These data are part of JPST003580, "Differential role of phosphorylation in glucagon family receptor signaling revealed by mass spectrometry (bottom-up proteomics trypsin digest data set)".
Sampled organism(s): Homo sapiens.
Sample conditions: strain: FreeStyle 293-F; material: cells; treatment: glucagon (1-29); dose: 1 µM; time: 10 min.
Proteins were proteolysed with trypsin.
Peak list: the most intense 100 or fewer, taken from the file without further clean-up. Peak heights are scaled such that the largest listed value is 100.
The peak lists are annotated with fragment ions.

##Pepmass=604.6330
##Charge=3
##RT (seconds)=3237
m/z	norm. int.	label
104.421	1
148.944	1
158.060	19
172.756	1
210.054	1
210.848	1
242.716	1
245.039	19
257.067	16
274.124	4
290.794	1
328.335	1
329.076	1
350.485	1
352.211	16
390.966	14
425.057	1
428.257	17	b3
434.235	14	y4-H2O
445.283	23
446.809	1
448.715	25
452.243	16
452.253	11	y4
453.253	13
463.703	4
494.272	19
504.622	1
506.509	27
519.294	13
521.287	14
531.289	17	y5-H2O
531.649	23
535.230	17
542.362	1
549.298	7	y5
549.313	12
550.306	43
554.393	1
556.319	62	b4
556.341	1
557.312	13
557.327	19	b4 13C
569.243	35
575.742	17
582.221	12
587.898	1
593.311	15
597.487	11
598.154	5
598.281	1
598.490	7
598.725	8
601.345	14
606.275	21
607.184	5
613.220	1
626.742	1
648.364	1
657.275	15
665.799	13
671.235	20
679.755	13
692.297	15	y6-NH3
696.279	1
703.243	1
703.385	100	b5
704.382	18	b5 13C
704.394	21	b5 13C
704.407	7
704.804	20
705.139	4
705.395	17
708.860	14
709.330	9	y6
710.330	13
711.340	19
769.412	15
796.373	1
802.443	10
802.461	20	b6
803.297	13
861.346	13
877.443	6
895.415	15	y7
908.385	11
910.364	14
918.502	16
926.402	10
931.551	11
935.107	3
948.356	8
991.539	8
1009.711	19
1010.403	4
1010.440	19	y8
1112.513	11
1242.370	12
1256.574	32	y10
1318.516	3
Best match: [Carbamidomethyl]-RTIQFVDWC[Carbamidomethyl]PTGFK (confidence 70%)